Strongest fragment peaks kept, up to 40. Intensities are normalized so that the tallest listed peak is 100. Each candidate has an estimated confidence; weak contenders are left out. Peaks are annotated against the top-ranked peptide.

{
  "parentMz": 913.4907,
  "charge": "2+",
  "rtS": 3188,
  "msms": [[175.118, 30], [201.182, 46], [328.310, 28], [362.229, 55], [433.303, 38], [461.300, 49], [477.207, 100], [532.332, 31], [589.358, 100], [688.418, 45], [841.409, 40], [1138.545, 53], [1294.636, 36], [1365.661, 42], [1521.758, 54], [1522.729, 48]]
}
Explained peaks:
175.118 y1
362.229 b1
433.303 a2
461.300 b2
477.207 y3-NH3
532.332 b3
589.358 b4
688.418 b5
841.409 y6
1138.545 y9
1294.636 y11
1365.661 y12
Shortlist:
1. (+304.21)-GVAGVPAEFSIW(+31.99)TR: good
PTMs: an iTRAQ 8-plex tag on the N-terminus and dioxidation on W12 | Molecular formula: C76[13C]7H128N21[15N]O24 | Monoisotopic mass: 1824.9677 Da | Precursor mass error: -0.5 ppm | Intensity explained: 78% | Cleavages seen: 7 of 13 | Residues whose order the peaks leave open: P6-E8, F9-T13

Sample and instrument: The proteins underwent trypsin digestion. Which instrument? Q Exactive.